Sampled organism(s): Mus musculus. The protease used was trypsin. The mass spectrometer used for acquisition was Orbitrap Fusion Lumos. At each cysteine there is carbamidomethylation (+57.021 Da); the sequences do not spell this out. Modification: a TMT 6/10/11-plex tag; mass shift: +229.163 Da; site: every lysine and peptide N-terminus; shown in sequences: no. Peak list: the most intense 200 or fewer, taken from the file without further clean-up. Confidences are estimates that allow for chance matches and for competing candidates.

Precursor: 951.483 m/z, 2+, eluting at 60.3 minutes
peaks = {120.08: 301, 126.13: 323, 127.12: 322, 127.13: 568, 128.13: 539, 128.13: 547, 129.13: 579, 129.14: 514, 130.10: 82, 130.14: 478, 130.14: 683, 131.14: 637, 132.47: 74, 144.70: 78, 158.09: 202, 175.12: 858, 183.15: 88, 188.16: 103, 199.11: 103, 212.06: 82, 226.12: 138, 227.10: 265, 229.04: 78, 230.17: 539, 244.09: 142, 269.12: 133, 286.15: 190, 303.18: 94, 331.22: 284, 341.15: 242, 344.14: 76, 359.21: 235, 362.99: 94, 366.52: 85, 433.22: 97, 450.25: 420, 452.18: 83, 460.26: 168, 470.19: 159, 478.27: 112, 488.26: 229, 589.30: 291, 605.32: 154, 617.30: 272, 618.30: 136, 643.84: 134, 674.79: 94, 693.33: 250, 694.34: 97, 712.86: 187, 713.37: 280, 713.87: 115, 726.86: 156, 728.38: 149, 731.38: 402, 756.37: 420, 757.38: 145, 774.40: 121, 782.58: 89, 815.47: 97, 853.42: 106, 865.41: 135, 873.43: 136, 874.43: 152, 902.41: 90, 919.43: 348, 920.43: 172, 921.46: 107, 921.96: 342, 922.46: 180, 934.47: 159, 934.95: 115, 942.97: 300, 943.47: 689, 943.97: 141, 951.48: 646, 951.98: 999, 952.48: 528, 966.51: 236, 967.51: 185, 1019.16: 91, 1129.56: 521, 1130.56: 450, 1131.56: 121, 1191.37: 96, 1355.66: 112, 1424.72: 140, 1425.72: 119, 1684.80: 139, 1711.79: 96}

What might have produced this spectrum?
EEERPLPENEFQR
Probability: 0.99
Lower-ranked matches: -

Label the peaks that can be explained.
immonium F 120.08
reporter ion 126.13
reporter ion 127.12
reporter ion 127.13
reporter ion 128.13
reporter ion 128.13
reporter ion 129.13
reporter ion 129.14
reporter ion 130.14
reporter ion 130.14
reporter ion 131.14
y1-17 158.09
y1 175.12
internal PE-28 199.11
internal PE 227.10
cleaved tag 230.17
internal EN 244.09
y2-17 286.15
y2 303.18
a1 331.22
internal PEN 341.15
b1 359.21
y3-17 433.22
y3 450.25
a2 460.26
internal PENE 470.19
b2 488.26
a3 589.30
b8^2+ 605.32
b3 617.30
b3 M+1 618.30
y5 693.33
y5 M+1 694.34
b10^2+ 726.86
b4-17 756.37
b4-17 M+1 757.38
b5-17 853.42
y7 919.43
y7 M+1 920.43
p-17^2+ 942.97
p^2+ 951.48
p^2+ M+1 951.98
p^2+ M+2 952.48
b6-17 966.51
b6-17 M+1 967.51
y9 1129.56
y9 M+1 1130.56
y9 M+2 1131.56

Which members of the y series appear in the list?
y1, y2, y3, y5, y7 and y9.

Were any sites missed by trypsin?
It has none.